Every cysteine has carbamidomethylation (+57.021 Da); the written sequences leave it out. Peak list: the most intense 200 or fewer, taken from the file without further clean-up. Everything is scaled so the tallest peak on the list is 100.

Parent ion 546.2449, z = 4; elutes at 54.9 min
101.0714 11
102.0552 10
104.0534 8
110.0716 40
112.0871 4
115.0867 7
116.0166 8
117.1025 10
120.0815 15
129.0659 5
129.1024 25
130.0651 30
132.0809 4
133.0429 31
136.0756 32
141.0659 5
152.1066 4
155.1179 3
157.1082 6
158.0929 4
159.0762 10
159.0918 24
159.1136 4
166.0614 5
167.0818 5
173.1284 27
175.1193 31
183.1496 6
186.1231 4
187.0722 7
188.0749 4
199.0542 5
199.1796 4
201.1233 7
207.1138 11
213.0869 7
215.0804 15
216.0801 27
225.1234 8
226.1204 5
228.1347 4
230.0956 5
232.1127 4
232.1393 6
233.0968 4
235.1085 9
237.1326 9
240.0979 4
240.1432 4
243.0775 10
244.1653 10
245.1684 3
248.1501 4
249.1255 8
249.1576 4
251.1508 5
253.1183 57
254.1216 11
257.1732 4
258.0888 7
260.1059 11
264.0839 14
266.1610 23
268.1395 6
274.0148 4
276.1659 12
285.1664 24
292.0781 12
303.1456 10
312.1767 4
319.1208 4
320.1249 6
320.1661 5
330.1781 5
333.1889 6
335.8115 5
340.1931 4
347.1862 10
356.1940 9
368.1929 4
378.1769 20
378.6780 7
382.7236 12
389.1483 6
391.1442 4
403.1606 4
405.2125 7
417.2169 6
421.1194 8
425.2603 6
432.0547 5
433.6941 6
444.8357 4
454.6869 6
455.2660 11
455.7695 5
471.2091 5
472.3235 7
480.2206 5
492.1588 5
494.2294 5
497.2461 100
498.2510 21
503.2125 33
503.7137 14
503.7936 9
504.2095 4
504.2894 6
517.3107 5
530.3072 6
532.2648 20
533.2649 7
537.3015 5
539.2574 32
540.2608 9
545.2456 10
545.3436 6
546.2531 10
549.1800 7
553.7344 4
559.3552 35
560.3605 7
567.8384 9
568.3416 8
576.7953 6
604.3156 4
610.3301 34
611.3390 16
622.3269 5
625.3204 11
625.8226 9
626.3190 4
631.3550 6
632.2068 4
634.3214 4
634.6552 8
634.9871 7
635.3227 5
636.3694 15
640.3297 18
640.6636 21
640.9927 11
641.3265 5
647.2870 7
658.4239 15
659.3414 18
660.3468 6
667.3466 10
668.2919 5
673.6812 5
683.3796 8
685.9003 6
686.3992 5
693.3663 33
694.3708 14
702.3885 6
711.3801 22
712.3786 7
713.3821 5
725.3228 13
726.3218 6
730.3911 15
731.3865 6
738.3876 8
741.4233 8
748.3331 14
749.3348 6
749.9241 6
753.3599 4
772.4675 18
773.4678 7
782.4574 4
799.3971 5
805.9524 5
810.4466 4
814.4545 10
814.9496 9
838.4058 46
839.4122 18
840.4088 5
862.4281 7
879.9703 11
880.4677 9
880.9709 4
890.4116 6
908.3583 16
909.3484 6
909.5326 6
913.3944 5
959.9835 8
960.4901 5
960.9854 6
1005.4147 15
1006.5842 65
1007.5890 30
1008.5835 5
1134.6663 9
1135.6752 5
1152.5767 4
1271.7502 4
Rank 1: YRPLEACWTPCTDGYHR
Confidence: 0.99
Other possibilities: none close
Modified residues: only the fixed ones
Molecular formula: C95H136N28O28S2
Theoretical neutral mass: 2180.9520 Da
Error: -0.7 ppm
Bonds covered: 14 of 16
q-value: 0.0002
Peak annotations: 102.06 (imm. E), 110.07 (imm. H), 112.09 (imm. R-NH3), 133.04 (imm. C(cam)), 136.08 (imm. Y), 157.11 (y1-H2O+), 158.09 (y1-NH3+), 159.09 (imm. W), 175.12 (y1+), 303.15 (b2-NH3+), 312.18 (y2+), 320.17 (b2+), 330.18 (b5++), 335.81 (y8+++), 417.22 (b3+), 454.69 (y7++), 503.21 (y8++), 503.71 (y8++ M+1), 530.31 (b4+), 532.26 (y4+), 533.26 (y4+ M+1), 553.73 (y9++), 631.36 (a5+), 647.29 (y5+), 659.34 (b5+), 660.35 (b5+ M+1), 702.39 (a6+), 730.39 (b6+), 748.33 (y6+), 749.33 (y6+ M+1), 890.41 (b7+), 908.36 (y7+), 1005.41 (y8+)

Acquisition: The protein sample was treated with trypsin for digestion. Tandem mass spectra were obtained on Q Exactive HF by means of HCD fragmentation.